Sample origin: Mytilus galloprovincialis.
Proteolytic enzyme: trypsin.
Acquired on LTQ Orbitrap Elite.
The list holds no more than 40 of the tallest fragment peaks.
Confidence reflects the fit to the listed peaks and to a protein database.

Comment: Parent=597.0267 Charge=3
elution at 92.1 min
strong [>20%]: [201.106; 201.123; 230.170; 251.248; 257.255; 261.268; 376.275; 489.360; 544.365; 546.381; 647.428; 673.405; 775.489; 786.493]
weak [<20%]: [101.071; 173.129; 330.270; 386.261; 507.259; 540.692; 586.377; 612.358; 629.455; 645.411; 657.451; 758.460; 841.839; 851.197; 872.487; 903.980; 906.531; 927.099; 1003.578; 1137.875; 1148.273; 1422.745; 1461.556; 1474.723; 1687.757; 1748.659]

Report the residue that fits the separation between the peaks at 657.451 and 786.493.
Difference 129.042, in line with glutamate (E) (residue mass 129.043).

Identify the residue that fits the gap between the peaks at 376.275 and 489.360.
The gap amounts to 113.085; the matching residue is leucine or isoleucine (L/I) at residue mass 113.084.

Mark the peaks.
y1	376.275
y2	489.360
y3	546.381
y4	647.428
y5	775.489
y6	906.531
y7	1003.578
b2	201.123
b4	657.451
b5	786.493
y5-NH3	758.460
a2	173.129
a4	629.455
internal SVK(tmt)	544.365
internal VK(tmt)E	586.377
internal SVK(tmt)E	673.405
imm Q	101.071
tag ion	230.170

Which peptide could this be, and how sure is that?
ISVK(tmt)EPMQTGIK(tmt) 99%

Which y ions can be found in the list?
y1, y2, y3, y4, y5, y6 and y7.

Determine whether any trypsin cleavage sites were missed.
The enzyme failed to cut after K4, giving a count of 1.

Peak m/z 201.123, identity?
m/z 201.123 is due to b2, that is, the first 2 residues (IS), charge 1+.

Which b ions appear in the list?
b2, b4 and b5.